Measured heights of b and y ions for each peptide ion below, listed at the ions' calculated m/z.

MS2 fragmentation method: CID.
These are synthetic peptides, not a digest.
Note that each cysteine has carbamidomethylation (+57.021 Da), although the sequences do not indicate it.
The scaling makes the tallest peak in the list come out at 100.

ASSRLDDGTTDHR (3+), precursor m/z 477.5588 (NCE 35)
156.5926/12 y_2++
159.0764/8 b_2+
175.1190/13 y_1+
214.1060/10 y_3++
246.1084/5 b_3+
258.1505/1 b_5++
264.6299/22 y_4++
312.1779/90 y_2+
315.1537/17 y_5++
343.6645/100 y_6++
373.1774/12 b_7++
401.1779/66 y_7++
401.6881/66 b_8++
402.2096/11 b_4+
427.2048/50 y_3+
452.2120/26 b_9++
515.2334/9 y_9++
515.2936/9 b_5+
528.2525/78 y_4+
560.2493/12 b_11++
593.2840/31 y_10++
628.7787/34 b_12++
629.3002/34 y_5+
630.3206/54 b_6+
636.8000/55 y_11++
680.3160/43 y_12++
686.3217/9 y_6+
745.3475/74 b_7+
801.3486/4 y_7+
802.3690/20 b_8+
903.4166/11 b_9+
916.3755/1 y_8+
1004.4644/1 b_10+
1029.4596/1 y_9+
1119.4912/3 b_11+
1185.5607/1 y_10+
1272.5928/1 y_11+

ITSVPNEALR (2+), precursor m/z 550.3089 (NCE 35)
175.1190/1 y_1+
215.1390/11 b_2+
288.2030/2 y_2+
301.6665/1 y_5++
302.1711/1 b_3+
350.1928/8 y_6++
359.2401/1 y_3+
399.7271/1 y_7++
401.2395/12 b_4+
443.2431/2 y_8++
488.2827/1 y_4+
493.7669/5 y_9++
602.3256/1 y_5+
612.3351/1 b_6+
699.3784/100 y_6+
741.3777/1 b_7+
798.4468/6 y_7+
812.4149/1 b_8+
885.4789/45 y_8+
925.4989/1 b_9+
986.5266/3 y_9+

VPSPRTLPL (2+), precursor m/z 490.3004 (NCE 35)
197.1284/6 b_2+
229.1547/32 y_2+
269.1608/1 b_5++
284.1605/3 b_3+
300.1974/1 y_5++
342.2387/1 y_3+
348.7238/1 y_6++
376.2267/2 b_7++
381.2133/1 b_4+
392.2398/4 y_7++
424.7531/11 b_8++
440.7662/100 y_8++
443.2864/1 y_4+
537.3143/8 b_5+
599.3875/1 y_5+
638.3621/1 b_6+
696.4403/9 y_6+
751.4461/33 b_7+
783.4723/19 y_7+
848.4988/1 b_8+
880.5251/4 y_8+

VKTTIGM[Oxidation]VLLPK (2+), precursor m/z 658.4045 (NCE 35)
228.1707/22 b_2+
244.1656/41 y_2+
329.2183/8 b_3+
357.2496/28 y_3+
374.2071/2 b_7++
387.2331/1 y_7++
423.7413/1 b_8++
430.2660/4 b_4+
470.3337/17 y_4+
494.2990/1 y_9++
543.3501/24 b_5+
569.4021/9 y_5+
585.3517/8 b_11++
600.3715/26 b_6+
608.8703/23 y_11++
716.4375/6 y_6+
747.4069/2 b_7+
773.4590/65 y_7+
846.4753/8 b_8+
886.5430/21 y_8+
959.5594/45 b_9+
987.5907/31 y_9+
1072.6434/100 b_10+
1088.6384/97 y_10+
1169.6963/19 b_11+
1216.7334/1 y_11+

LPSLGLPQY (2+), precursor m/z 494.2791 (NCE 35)
182.0812/39 y_1+
211.1441/1 b_2+
298.1761/1 b_3+
310.1397/2 y_2+
407.1925/94 y_3+
411.2602/5 b_4+
468.2816/5 b_5+
520.2766/3 y_4+
577.2980/3 y_5+
581.3657/100 b_6+
678.4185/4 b_7+
690.3821/1 y_6+
777.4141/1 y_7+
806.4771/85 b_8+
874.4669/1 y_8+

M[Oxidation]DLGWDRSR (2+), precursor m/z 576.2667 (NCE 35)
175.1190/1 y_1+
262.1510/2 y_2+
263.0696/1 b_2+
267.1432/1 y_4++
360.1828/1 y_5++
376.1537/3 b_3+
388.6935/1 y_6++
418.2521/13 y_3+
433.1751/1 b_4+
445.2356/100 y_7++
445.6949/100 b_7++
489.2109/1 b_8++
502.7491/1 y_8++
533.2791/1 y_4+
619.2545/1 b_5+
719.3583/1 y_5+
734.2814/6 b_6+
776.3798/1 y_6+
889.4639/1 y_7+
890.3825/1 b_7+
977.4146/1 b_8+
1004.4908/1 y_8+

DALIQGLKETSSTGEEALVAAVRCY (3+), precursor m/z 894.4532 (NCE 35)
249.6101/1 y_3++
299.1443/1 y_4++
300.1554/2 b_3+
342.1118/41 y_2+
370.1814/1 y_6++
413.2395/3 b_4+
420.2529/1 b_8++
476.2577/1 y_8++
498.2129/64 y_3+
535.2980/1 b_10++
541.2980/2 b_5+
576.2975/1 y_10++
578.8140/1 b_11++
597.2814/56 y_4+
598.3195/19 b_6+
622.3301/2 b_12++
640.8188/1 y_11++
668.3185/64 y_5+
669.3295/23 y_12++
701.3646/2 b_14++
711.4036/5 b_7+
719.8534/1 y_13++
739.3556/64 y_6+
763.3694/5 y_14++
765.8859/4 b_15++
806.8854/1 y_15++
830.4072/12 b_16++
838.4240/29 y_7+
839.4985/18 b_8+
857.4092/7 y_16++
865.9258/29 b_17++
921.9305/2 y_17++
922.4678/24 b_18++
951.5081/14 y_8+
968.5411/3 b_9+
972.0020/82 b_19++
985.9780/2 y_18++
1007.5206/91 b_20++
1022.5452/5 y_9+
1042.5200/1 y_19++
1043.0392/100 b_21++
1069.5887/7 b_10+
1071.0308/4 y_20++
1092.5734/95 b_22++
1135.0601/2 y_21++
1151.5878/2 y_10+
1156.6208/5 b_11+
1191.6022/2 y_22++
1243.6528/3 b_12+
1250.6393/42 b_24++
1280.6304/1 y_11+
1283.6627/1 y_24++
1337.6519/1 y_12+
1344.7006/3 b_13+
1401.7220/1 b_14+
1438.6995/1 y_13+
1525.7316/1 y_14+
1530.7646/2 b_15+
1612.7635/1 y_15+
1659.8071/1 b_16+
1713.8113/1 y_16+
1730.8444/1 b_17+
1843.9283/1 b_18+

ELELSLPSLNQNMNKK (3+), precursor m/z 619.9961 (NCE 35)
195.1290/1 y_3++
243.1339/6 b_2+
275.2078/4 y_2+
372.1765/3 b_3+
389.2507/2 y_3+
438.7214/1 y_7++
485.2606/3 b_4+
495.2635/1 y_8++
520.2912/1 y_4+
572.2926/2 b_5+
587.3058/100 y_10++
643.8479/64 y_11++
685.3767/2 b_6+
687.3639/95 y_12++
743.9059/47 y_13++
762.3927/1 y_6+
782.4294/1 b_7+
808.4272/21 y_14++
856.4378/1 b_15++
864.9693/3 y_15++
869.4615/1 b_8+
876.4356/1 y_7+
982.5455/1 b_9+
1096.5885/1 b_10+

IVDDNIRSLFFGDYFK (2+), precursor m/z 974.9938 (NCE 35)
294.1812/5 y_2+
328.1867/1 b_3+
443.2137/1 b_4+
457.2405/36 b_8++
457.2445/36 y_3+
513.7825/1 b_9++
557.2566/4 b_5+
562.2766/1 y_9++
572.2715/7 y_4+
587.3168/3 b_10++
629.2930/23 y_5+
640.3271/4 y_10++
670.3406/5 b_6+
689.3617/2 b_12++
746.8752/11 b_13++
753.8906/92 y_12++
776.3614/29 y_6+
811.4041/100 y_13++
826.4418/16 b_7+
828.4069/12 b_14++
868.9175/24 y_14++
913.4738/10 b_8+
918.4518/19 y_15++
923.4298/29 y_7+
1026.5579/23 b_9+
1036.5138/7 y_8+
1123.5459/11 y_9+
1173.6262/39 b_10+
1279.6470/10 y_10+
1320.6947/35 b_11+
1377.7162/10 b_12+
1392.7311/7 y_11+
1492.7430/70 b_13+
1506.7739/3 y_12+
1621.8009/1 y_13+
1655.8064/23 b_14+
1736.8279/4 y_14+
1802.8748/20 b_15+

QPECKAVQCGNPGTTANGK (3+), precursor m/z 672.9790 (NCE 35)
204.1343/3 y_2+
226.1186/4 b_2+
318.1772/5 y_3+
322.1471/3 b_5++
355.1612/5 b_3+
373.1956/37 y_8++
389.2143/8 y_4+
407.1998/4 b_7++
430.2170/3 y_9++
471.2291/2 b_8++
490.2620/14 y_5+
515.1918/8 b_4+
538.7431/10 y_11++
551.2444/5 b_9++
579.7552/27 b_10++
591.3097/12 y_6+
602.7724/26 y_12++
636.7766/53 b_11++
643.2868/19 b_5+
648.3311/20 y_7+
652.3066/74 y_13++
685.3030/7 b_12++
713.8137/1 b_13++
714.3239/2 b_6+
745.3839/100 y_8+
751.8726/7 y_15++
764.3376/4 b_14++
813.3923/5 b_7+
859.4268/12 y_9+
896.4092/19 y_17++
907.4014/13 b_17++
916.4483/17 y_10+
935.9122/7 b_18++
941.4509/4 b_8+
1076.4789/10 y_11+
1101.4816/3 b_9+

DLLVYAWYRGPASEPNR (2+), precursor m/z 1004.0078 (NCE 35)
289.1619/1 y_2+
342.2024/3 b_3+
386.2146/15 y_3+
414.2039/1 y_8++
441.2708/2 b_4+
492.2545/1 y_9++
515.2573/1 y_4+
573.7861/1 y_10++
602.2892/2 y_5+
604.3341/1 b_5+
619.3218/1 b_10++
666.8258/1 y_11++
673.3264/1 y_6+
675.3712/2 b_6+
702.3444/2 y_12++
703.3668/1 b_12++
770.3792/5 y_7+
783.8760/1 y_13++
811.4041/1 b_14++
827.4006/21 y_8+
833.4102/3 y_14++
859.9305/1 b_15++
861.4505/2 b_7+
889.9523/3 y_15++
916.9520/1 b_16++
946.4943/100 y_16++
983.5017/4 y_9+
1024.5138/1 b_8+
1146.5651/1 y_10+
1180.6150/10 b_9+
1237.6365/3 b_10+
1332.6444/1 y_11+
1334.6892/1 b_11+
1403.6815/1 y_12+
1405.7263/2 b_12+
1492.7583/3 b_13+
1566.7448/1 y_13+
1621.8009/27 b_14+
1665.8132/1 y_14+
1718.8536/1 b_15+
1832.8966/3 b_16+

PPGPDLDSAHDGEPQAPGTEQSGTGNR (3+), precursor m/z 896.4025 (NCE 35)
252.1343/1 b_3+
289.1619/1 y_2+
296.1459/1 y_6++
346.1833/1 y_3+
349.1870/1 b_4+
447.2310/1 y_4+
464.2140/5 b_5+
475.2203/1 y_9++
494.2302/3 b_10++
504.2525/3 y_5+
551.7437/7 b_11++
552.2574/17 y_11++
577.2980/1 b_6+
580.2543/5 b_12++
587.7760/6 y_12++
591.2845/4 y_6+
644.7756/49 b_13++
651.8053/1 y_13++
692.3250/11 b_7+
693.3021/8 b_14++
700.3317/48 y_14++
719.3431/6 y_7+
757.3313/37 b_15++
764.8530/1 y_15++
779.3570/9 b_8+
792.8499/74 b_16++
793.3637/74 y_16++
841.3763/2 b_17++
848.3857/4 y_8+
850.3941/4 b_9+
869.8870/2 b_18++
919.4066/2 y_18++
920.4108/1 b_19++
949.4333/3 y_9+
954.9252/1 y_19++
984.9321/3 b_20++
987.4531/7 b_10+
998.4412/7 y_20++
1006.4548/6 y_10+
1048.9614/3 b_21++
1055.9547/1 y_21++
1092.4774/1 b_22++
1102.4800/7 b_11+
1103.5076/100 y_11+
1112.4967/7 y_22++
1120.9882/2 b_23++
1159.5015/2 b_12+
1170.0101/1 y_23++
1171.5120/2 b_24++
1174.5447/18 y_12+
1247.0472/2 y_25++
1257.0442/2 b_26++
1288.5441/44 b_13+
1295.5736/1 y_26++
1302.6033/2 y_13+
1385.5968/1 b_14+
1399.6560/22 y_14+
1513.6554/1 b_15+
1528.6986/1 y_15+
1584.6925/4 b_16+
1585.7201/6 y_16+
1681.7452/1 b_17+
1700.7471/1 y_17+
1839.8145/1 b_19+
1968.8569/1 b_20+

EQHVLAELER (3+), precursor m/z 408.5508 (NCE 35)
152.5844/1 y_2++
175.1190/16 y_1+
198.0873/1 b_3++
209.1264/22 y_3++
258.1085/1 b_2+
273.6477/12 y_4++
304.1616/52 y_2+
304.1635/52 b_5++
309.1663/20 y_5++
339.6821/5 b_6++
365.7083/4 y_6++
395.1674/97 b_3+
404.2034/1 b_7++
415.2425/1 y_7++
417.2456/100 y_3+
460.7455/2 b_8++
483.7720/2 y_8++
494.2358/3 b_4+
525.2667/1 b_9++
546.2882/72 y_4+
607.3198/4 b_5+
617.3253/24 y_5+
678.3569/2 b_6+
730.4094/1 y_6+
807.3995/1 b_7+

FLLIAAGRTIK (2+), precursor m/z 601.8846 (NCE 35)
260.1969/4 y_2+
261.1598/42 b_2+
323.2057/2 y_6++
358.7243/4 y_7++
361.2445/4 y_3+
374.2438/46 b_3+
415.2664/14 y_8++
421.7660/1 b_8++
471.8084/58 y_9++
487.3279/9 b_4+
517.3456/10 y_4+
528.3504/6 y_10++
528.8318/8 b_10++
558.3650/8 b_5+
574.3671/42 y_5+
629.4021/5 b_6+
645.4042/45 y_6+
686.4236/2 b_7+
716.4413/100 y_7+
829.5254/48 y_8+
842.5247/5 b_8+
942.6095/24 y_9+
943.5724/22 b_9+
1055.6935/1 y_10+
1056.6564/28 b_10+